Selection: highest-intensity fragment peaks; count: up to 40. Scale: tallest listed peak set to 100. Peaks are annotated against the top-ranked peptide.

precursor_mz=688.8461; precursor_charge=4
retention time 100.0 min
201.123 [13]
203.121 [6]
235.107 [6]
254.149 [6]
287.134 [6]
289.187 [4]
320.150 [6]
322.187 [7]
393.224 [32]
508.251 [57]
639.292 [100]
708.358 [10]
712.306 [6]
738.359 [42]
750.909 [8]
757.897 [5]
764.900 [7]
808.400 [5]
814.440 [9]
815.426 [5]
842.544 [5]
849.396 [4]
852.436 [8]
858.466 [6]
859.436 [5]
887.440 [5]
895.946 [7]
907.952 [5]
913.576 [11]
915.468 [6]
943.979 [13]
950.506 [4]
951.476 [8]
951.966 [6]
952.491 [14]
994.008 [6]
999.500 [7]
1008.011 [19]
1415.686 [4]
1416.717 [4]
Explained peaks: 322.187 -> y2+ +FR, 393.224 -> y3+ +A, 508.251 -> y4+ +D, 639.292 -> y5+ +M, 320.150 -> y5++, 738.359 -> y6+ +V, 201.123 -> b2+ +IS, 708.358 -> b13++, 764.900 -> b14++ +I, 814.440 -> b15++ +V, 915.468 -> b17++ +SD, 943.979 -> b18++ +G, 1008.011 -> b19++ +Q, 849.396 -> y7-NH3+, 254.149 -> b3-H2O+, 999.500 -> b19-NH3++, 287.134 -> internal SAQ
Call: ISAQSLANWLHHGIVSDGQVMDAFR, 0.90
Molecular formula: C121H186N36O36S | Monoisotopic mass: 2751.3551 Da | Mass error: +0.1 ppm | Intensity explained: 71% | Backbone bonds with an ion: 11 of 24 | From protein: Malate synthase G (glcB, A1B9C3) | Position in protein: 625-649 | Precursor neutral mass: 2751.355 Da | Order not fixed by the main ion series: I1-S2, A3-G13, S16-D17, F24-R25

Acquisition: The sample originates from Paracoccus denitrificans SD1. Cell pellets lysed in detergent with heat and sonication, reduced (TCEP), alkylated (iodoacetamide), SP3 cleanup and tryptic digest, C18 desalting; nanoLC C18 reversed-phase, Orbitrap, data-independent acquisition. Conditions of this sample: material: cells. The protease used was trypsin. Instrument: Orbitrap Exploris 480 (fragmentation by HCD).